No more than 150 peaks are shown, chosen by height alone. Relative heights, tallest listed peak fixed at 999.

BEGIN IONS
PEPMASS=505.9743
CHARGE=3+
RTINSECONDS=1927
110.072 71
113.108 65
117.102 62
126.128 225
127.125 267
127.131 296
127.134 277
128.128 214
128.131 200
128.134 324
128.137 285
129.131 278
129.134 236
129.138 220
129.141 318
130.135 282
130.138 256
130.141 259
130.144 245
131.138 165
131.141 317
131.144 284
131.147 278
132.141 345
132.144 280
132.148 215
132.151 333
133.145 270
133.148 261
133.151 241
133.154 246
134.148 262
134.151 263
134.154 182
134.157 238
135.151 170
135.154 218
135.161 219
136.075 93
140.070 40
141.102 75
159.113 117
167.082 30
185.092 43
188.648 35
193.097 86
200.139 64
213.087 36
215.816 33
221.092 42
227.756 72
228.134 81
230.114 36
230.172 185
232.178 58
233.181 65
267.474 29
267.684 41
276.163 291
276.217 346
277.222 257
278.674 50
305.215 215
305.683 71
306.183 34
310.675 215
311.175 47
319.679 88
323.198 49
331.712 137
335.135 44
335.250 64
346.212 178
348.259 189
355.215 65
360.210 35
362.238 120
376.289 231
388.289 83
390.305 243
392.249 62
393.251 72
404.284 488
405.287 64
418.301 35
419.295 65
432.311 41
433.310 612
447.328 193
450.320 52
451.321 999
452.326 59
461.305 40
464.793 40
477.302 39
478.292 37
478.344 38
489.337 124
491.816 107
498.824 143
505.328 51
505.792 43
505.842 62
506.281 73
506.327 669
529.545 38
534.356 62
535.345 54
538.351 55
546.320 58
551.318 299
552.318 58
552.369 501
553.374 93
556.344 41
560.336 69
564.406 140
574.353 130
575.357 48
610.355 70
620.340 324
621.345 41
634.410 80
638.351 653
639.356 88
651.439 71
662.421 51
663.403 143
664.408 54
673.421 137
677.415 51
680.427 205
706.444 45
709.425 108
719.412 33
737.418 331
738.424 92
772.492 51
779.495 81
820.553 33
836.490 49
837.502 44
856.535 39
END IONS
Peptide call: (+304.21)-VM(+15.99)SVVQTK(+304.21) (very high)
Mods: a TMTpro tag on the N-terminus, oxidation on M2 and a TMTpro tag on K8 | Elemental formula: C54[13C]14H120N12[15N]4O19S | Calculated monoisotopic mass: 1514.8987 Da | Share of listed intensity explained: 71% | Order not fixed by the main ion series: none
Marked peaks:
tag reporter 126.128
tag reporter 127.125
tag reporter 127.131
tag reporter 127.134
tag reporter 128.128
tag reporter 128.131
tag reporter 128.134
tag reporter 128.137
tag reporter 129.131
tag reporter 129.134
tag reporter 129.138
tag reporter 129.141
tag reporter 130.135
tag reporter 130.138
tag reporter 130.141
tag reporter 130.144
tag reporter 131.138
tag reporter 131.141
tag reporter 131.144
tag reporter 131.147
tag reporter 132.141
tag reporter 132.144
tag reporter 132.148
tag reporter 132.151
tag reporter 133.145
tag reporter 133.148
tag reporter 133.151
tag reporter 133.154
tag reporter 134.148
tag reporter 134.151
tag reporter 134.154
tag reporter 134.157
tag reporter 135.151
tag reporter 135.154
tag reporter 135.161
int. VQ-CO 200.139
int. VQ 228.134
int. QT 230.114
y2-H2O^2+ 267.684
intact tag 305.215
y3-H2O^2+ 331.712
a1 376.289
b1 404.284
b1 M+1 405.287
y1-H2O 433.310
y1 451.321
y1 M+1 452.326
y2-H2O 534.356
y2-NH3 535.345
b2 551.318
b2 M+1 552.318
y2 552.369
y2 M+1 553.374
b3-CH4SO 574.353
b3-CH4SO M+1 575.357
a3 610.355
b3-H2O 620.340
b3-H2O M+1 621.345
b3 638.351
b3 M+1 639.356
y3-H2O 662.421
y3-NH3 663.403
y3-NH3 M+1 664.408
b4-CH4SO 673.421
y3 680.427
a4 709.425
b4-H2O 719.412
b4 737.418
b4 M+1 738.424
b5-CH4SO 772.492
y4 779.495
b5 836.490

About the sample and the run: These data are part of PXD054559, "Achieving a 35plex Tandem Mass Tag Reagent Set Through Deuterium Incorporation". The sample under study is from Homo sapiens. Recorded for this sample: material: cells. Protease for the digest: trypsin. Tandem mass spectra were obtained by HCD.